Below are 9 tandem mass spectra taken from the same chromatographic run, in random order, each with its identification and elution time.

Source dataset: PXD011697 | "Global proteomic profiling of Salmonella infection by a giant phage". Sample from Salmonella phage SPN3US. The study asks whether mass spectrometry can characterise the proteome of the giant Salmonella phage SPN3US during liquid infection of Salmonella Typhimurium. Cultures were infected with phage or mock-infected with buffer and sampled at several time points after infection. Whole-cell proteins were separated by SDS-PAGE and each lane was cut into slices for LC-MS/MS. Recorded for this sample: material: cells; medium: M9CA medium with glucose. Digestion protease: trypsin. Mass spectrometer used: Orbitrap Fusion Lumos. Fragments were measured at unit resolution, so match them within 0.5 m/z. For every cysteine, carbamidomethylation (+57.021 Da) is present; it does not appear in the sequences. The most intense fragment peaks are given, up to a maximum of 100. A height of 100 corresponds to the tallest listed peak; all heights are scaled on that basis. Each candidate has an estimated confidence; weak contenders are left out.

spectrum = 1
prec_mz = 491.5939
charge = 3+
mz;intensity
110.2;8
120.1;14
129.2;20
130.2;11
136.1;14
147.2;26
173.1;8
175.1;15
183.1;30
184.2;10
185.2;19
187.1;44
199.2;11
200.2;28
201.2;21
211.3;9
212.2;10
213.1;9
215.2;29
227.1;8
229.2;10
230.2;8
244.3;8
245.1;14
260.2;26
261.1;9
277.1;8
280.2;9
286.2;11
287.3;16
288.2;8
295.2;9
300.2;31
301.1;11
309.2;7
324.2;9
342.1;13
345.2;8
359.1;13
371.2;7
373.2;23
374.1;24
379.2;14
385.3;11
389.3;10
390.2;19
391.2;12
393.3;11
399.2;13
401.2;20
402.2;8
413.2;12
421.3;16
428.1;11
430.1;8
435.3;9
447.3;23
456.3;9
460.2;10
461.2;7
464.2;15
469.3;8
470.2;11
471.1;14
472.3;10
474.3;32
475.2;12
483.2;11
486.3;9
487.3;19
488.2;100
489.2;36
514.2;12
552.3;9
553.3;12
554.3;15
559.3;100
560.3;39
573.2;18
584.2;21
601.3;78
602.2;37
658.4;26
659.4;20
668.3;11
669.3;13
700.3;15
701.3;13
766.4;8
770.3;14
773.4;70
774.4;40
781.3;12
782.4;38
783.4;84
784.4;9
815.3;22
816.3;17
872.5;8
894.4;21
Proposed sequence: NPM(ox)ELVDVADLLK (prob. 99%)
Annotation:
559.3 y5
488.2 b4
601.3 b5
773.4 y7
187.1 y3(2+)
774.4 y7+i
560.3 y5+i
602.2 b5+i
489.2 b4+i
147.2 y1
260.2 y2
658.4 y6
373.2 y3
815.3 b7
584.2 b5-17
700.3 b6
471.1 b4-17
359.1 b3
212.2 b2
872.5 y8
tR = 88.9 min

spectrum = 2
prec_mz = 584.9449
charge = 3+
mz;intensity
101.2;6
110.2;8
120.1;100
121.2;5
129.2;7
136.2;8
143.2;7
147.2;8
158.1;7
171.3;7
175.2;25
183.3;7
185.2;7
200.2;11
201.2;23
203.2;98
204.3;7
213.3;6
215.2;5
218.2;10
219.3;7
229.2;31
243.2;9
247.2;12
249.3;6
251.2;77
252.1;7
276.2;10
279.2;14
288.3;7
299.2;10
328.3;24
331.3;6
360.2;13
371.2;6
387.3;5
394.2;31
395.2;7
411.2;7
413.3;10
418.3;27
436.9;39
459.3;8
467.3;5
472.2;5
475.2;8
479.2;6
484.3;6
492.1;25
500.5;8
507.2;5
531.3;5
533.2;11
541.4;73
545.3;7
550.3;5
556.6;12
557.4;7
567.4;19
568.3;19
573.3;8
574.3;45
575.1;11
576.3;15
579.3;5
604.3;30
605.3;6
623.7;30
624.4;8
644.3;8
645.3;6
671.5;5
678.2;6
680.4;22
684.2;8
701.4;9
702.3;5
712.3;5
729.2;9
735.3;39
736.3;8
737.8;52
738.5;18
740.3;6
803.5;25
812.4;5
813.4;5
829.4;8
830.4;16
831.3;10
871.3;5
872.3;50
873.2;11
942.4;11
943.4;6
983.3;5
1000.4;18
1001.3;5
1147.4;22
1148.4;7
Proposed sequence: FMDLVFQHMADTAAR (prob. 99%)
Annotation:
120.1 imm. F
251.2 a2
737.8 y13(2+)
872.3 y8
574.3 y10(2+)
735.3 y7
436.9 y8(2+)
394.2 b3
604.3 y6
623.7 y11(2+)
418.3 y4
175.2 y1
803.5 y14(2+)
1147.4 y10
680.4 y12(2+)
1000.4 y9
279.2 b2
873.2 y8+i
533.2 y5
299.2 y3-18
110.2 imm. H
736.3 y7+i
395.2 b3+i
1148.4 y10+i
605.3 y6+i
1001.3 y9+i
507.2 b4
tR = 76.7 min

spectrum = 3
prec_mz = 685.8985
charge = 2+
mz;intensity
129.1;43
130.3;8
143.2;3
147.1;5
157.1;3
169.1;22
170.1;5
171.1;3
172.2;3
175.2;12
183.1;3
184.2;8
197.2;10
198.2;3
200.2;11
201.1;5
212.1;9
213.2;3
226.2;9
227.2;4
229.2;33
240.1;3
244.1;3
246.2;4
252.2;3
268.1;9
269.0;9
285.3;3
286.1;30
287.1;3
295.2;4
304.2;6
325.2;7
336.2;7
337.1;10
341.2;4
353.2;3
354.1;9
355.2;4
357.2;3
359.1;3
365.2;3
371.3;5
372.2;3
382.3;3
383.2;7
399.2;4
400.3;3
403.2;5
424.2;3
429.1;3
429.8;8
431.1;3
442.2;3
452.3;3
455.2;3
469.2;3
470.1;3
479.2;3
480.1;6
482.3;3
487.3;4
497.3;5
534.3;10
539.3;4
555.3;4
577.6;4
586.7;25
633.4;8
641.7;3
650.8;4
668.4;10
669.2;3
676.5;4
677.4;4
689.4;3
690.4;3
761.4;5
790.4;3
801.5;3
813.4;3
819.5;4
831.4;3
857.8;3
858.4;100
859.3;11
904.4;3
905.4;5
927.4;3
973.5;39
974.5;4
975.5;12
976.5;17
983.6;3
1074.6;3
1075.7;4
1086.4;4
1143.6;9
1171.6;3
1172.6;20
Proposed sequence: AKPVADLSTEIVK (prob. 99%)
Annotation:
129.1 y1-18
229.2 y2-17
586.7 y11(2+)
975.5 y9
200.2 b2
269.0 a3
147.1 y1
246.2 y2
676.5 y6
183.1 b2-17
904.4 y8
1171.6 y11
172.2 a2
1074.6 y10
359.1 y3
tR = 55.7 min

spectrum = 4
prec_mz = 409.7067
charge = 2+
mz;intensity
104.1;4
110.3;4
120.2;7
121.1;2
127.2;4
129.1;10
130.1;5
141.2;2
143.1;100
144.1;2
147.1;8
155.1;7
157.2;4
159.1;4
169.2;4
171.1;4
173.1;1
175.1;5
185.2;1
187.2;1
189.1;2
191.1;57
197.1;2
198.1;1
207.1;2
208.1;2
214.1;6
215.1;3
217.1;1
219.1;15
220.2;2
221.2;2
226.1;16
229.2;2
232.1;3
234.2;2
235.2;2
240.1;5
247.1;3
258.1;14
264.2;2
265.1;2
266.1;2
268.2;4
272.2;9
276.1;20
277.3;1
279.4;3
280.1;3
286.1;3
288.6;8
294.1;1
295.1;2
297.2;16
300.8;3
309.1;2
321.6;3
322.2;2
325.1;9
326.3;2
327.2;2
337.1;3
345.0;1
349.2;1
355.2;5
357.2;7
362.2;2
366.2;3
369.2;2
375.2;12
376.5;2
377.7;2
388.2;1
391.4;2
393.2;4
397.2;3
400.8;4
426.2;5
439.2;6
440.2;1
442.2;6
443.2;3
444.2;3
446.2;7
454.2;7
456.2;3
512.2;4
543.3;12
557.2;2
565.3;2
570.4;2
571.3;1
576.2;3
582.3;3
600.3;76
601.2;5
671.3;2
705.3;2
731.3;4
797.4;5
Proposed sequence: SMGPAVEK (prob. 99%)
Annotation:
600.3 y6
191.1 a2
276.1 y2 or b3
219.1 b2
258.1 y2-18 or b3-18
375.2 y3
543.3 y5 or b6
129.1 y1-18
272.2 y5(2+)
147.1 y1
446.2 y4
426.2 b5-18
601.2 y6+i
355.2 b4-18
731.3 y7
582.3 y6-18
444.2 b5
tR = 30.7 min

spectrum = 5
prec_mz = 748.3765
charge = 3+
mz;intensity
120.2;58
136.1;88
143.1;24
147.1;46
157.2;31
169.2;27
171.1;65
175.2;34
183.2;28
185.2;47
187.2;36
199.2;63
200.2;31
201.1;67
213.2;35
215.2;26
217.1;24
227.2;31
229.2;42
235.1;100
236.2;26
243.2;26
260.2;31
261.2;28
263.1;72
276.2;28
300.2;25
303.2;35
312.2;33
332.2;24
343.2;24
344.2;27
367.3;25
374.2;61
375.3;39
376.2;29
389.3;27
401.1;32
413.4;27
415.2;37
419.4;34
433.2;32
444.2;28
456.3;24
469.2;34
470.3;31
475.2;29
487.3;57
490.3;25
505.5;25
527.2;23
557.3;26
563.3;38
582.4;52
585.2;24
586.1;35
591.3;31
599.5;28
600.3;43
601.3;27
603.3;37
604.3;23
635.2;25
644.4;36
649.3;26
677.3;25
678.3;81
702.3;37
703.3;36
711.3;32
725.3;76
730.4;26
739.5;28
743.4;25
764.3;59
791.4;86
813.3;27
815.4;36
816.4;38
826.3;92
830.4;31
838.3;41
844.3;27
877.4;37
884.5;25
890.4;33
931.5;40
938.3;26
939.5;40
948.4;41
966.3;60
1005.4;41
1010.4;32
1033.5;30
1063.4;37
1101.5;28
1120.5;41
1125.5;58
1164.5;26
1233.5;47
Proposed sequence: TPPGAGDEIQLTDAIDM(ox)LIEK (prob. 99%)
Annotation:
725.3 b8
171.1 a2
966.3 b10
764.3 y6
147.1 y1
838.3 b9
948.4 y8
1063.4 y9
877.4 y7
591.3 b12(2+)
276.2 y2
389.3 y3
649.3 y5
1164.5 y10
tR = 99.6 min

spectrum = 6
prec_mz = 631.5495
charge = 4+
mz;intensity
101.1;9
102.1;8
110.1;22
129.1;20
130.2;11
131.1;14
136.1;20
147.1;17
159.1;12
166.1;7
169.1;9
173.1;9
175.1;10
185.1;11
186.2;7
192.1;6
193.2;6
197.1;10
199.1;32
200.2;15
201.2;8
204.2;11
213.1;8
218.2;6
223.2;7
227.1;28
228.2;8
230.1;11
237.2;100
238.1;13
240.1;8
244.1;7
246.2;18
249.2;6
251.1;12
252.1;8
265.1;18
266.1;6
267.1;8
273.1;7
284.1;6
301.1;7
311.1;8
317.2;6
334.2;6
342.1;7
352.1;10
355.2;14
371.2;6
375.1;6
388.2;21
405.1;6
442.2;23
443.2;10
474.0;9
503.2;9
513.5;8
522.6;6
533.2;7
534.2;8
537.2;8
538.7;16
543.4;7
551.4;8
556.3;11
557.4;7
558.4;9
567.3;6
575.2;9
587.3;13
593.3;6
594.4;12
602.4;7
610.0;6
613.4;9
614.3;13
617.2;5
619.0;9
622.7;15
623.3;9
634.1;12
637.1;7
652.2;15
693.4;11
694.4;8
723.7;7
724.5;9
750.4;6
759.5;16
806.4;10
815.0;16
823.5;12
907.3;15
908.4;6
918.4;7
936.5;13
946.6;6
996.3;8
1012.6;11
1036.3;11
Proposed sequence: TYSANDPEQASDEAHTIHNPVVK (prob. 99%)
Annotation:
237.2 a2
442.2 y4
110.1 imm. H
136.1 imm. Y
129.1 y1-18
246.2 y2
265.1 b2
147.1 y1
759.5 y14(2+)
652.2 b6
622.7 y11(2+)
936.5 y17(2+)
823.5 y15(2+)
693.4 y6
556.3 y5
352.1 b3
806.4 y7
173.1 y3(2+)
558.4 y10(2+)
537.2 b5
723.7 y13(2+)
750.4 y14-18(2+)
405.1 b4-18
tR = 46.9 min

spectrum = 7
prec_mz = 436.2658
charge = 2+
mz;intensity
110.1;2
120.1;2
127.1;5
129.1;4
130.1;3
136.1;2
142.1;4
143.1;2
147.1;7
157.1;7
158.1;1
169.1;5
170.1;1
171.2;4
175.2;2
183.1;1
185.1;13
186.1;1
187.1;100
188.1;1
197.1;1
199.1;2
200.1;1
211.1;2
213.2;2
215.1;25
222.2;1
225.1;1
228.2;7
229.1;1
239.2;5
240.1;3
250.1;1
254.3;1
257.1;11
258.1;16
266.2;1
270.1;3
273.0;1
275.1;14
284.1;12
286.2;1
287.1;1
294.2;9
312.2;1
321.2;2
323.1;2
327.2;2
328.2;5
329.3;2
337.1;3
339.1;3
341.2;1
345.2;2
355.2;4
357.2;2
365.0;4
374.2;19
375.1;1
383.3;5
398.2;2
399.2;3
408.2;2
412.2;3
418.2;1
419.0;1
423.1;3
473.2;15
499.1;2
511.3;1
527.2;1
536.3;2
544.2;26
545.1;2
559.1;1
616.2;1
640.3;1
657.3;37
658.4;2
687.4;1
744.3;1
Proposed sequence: DVLAVVQK (prob. 99%)
Annotation:
187.1 a2
657.3 y6
544.2 y5
215.1 b2
374.2 y3
258.1 y2-17
473.2 y4
275.1 y2
257.1 y2-18
147.1 y1
328.2 b3
129.1 y1-18
399.2 b4
658.4 y6+i
545.1 y5+i
375.1 y3+i
tR = 47.4 min

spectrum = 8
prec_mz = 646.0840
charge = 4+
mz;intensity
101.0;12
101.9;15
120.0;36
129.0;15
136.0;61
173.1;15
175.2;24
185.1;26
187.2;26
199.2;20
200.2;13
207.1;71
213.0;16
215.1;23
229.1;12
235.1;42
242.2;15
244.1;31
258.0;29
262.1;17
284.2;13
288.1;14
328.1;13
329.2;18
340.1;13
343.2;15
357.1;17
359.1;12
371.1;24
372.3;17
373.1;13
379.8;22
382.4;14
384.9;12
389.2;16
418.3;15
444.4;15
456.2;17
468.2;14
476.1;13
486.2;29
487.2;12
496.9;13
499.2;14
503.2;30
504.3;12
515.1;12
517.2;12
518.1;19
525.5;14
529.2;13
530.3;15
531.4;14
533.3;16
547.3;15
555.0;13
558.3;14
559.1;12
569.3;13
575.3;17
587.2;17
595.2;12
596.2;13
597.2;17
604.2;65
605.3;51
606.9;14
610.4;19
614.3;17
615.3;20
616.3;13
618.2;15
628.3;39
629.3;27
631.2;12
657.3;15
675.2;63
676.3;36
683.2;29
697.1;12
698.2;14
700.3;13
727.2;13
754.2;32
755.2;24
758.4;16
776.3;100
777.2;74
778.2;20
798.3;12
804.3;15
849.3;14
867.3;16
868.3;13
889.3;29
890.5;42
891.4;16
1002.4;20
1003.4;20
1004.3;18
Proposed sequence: AYFDGEAIQELQDVLITATNTLR (prob. 99%)
Annotation:
776.3 y7
207.1 a2
604.2 y5
675.2 y6
136.0 imm. Y
235.1 b2
676.3 y6+i
120.0 imm. F
754.2 b7
503.2 y4
683.2 b6
889.3 y8
486.2 y4-17
371.1 y3-18
1002.4 y9
587.2 y5-17
867.3 b8
389.2 y3
657.3 y6-18
288.1 y2
487.2 y4-17+i
504.3 y4+i
tR = 135.4 min

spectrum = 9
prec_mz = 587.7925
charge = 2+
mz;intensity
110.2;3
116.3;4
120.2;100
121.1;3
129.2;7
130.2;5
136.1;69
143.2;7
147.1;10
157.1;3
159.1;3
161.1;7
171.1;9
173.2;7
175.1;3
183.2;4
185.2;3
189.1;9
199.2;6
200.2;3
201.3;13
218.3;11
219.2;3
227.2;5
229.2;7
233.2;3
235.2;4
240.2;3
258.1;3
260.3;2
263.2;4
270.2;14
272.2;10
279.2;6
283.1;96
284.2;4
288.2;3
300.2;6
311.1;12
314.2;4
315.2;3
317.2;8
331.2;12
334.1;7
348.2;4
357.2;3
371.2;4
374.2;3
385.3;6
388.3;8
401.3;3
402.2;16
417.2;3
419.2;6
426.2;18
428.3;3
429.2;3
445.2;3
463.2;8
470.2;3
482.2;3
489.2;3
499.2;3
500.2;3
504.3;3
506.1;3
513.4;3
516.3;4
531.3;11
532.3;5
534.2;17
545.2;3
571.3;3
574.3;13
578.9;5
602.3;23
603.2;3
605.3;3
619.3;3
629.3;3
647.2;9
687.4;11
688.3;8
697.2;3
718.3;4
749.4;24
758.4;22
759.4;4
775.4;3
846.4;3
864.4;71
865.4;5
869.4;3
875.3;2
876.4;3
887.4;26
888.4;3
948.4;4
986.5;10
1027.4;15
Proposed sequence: FYDFAEALAK (prob. 99%)
Annotation:
283.1 a2
864.4 y8
136.1 imm. Y
749.4 y7
602.3 y6
426.2 b3
402.2 y4
1027.4 y9
311.1 b2
331.2 y3
531.3 y5
218.3 y2
147.1 y1
532.3 y5+i
865.4 y8+i
314.2 y3-17
545.2 a4
603.2 y6+i
846.4 y8-18
513.4 y5-18
tR = 70.7 min